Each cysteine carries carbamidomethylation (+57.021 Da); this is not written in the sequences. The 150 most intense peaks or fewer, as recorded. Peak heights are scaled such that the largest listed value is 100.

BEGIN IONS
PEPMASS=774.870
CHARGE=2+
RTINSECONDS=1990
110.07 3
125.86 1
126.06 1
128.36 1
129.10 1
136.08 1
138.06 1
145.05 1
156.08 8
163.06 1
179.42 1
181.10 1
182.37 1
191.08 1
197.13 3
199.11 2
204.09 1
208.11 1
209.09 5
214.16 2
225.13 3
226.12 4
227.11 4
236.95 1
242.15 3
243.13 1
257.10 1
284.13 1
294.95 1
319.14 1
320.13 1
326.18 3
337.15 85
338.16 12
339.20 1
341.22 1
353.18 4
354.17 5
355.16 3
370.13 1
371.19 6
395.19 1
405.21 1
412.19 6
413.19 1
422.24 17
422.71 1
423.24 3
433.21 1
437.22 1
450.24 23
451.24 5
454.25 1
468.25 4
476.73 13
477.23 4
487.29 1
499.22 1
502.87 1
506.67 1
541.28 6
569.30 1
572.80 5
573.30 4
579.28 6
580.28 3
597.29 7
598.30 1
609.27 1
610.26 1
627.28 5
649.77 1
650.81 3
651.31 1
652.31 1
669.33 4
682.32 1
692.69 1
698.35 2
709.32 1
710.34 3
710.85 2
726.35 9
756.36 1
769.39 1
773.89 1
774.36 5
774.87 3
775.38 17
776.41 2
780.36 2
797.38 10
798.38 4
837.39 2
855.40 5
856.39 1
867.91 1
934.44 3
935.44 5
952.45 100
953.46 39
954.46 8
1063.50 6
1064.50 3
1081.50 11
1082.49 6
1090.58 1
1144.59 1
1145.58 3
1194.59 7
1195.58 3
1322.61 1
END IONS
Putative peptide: EPQLEPGEQSQVAH, very strong
Modified residues: none
Formula: C65H101N19O25
Matched intensity: 78%
Bond coverage: 11 of 13
Organism: Homo sapiens
Neutral mass: 1547.725 Da
Stretches of unproven order: P2-Q3, G7-E8
Marked peaks: 110.07 -> imm H, 156.08 -> y1, 199.11 -> a2, 209.09 -> b2-18, 214.16 -> internal QL-28, 225.13 -> internal LE-18, 226.12 -> internal PQ, 227.11 -> y2, 242.15 -> internal QL, 243.13 -> internal LE, 284.13 -> internal EPG, 326.18 -> y3, 337.15 -> b3-18, 338.16 -> b3-18 isotope, 339.20 -> internal PQL, 353.18 -> internal QLE-18, 355.16 -> b3, 371.19 -> internal QLE, 412.19 -> internal PGEQ, 413.19 -> internal PGEQ isotope, 437.22 -> y4-17, 450.24 -> b4-18, 451.24 -> b4-18 isotope, 454.25 -> y4, 468.25 -> b4, 476.73 -> y9^2+, 477.23 -> y9^2+ isotope, 499.22 -> internal PGEQS, 541.28 -> y5, 569.30 -> a5, 579.28 -> b5-18, 580.28 -> b5-18 isotope, 597.29 -> b5, 627.28 -> internal PGEQSQ, 652.31 -> y6-17, 669.33 -> y6, 710.34 -> y13^2+, 774.87 -> parent^2+, 780.36 -> y7-18, 837.39 -> y8-18, 855.40 -> y8, 856.39 -> y8 isotope, 934.44 -> y9-18, 935.44 -> y9-17, 952.45 -> y9, 953.46 -> y9 isotope, 954.46 -> y9 2nd isotope, 1063.50 -> y10-18, 1064.50 -> y10-18 isotope, 1081.50 -> y10, 1082.49 -> y10 isotope, 1194.59 -> y11, 1195.58 -> y11 isotope, 1322.61 -> b12

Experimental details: The analysed material came from Homo sapiens. For these spectra the fragmentation method was HCD.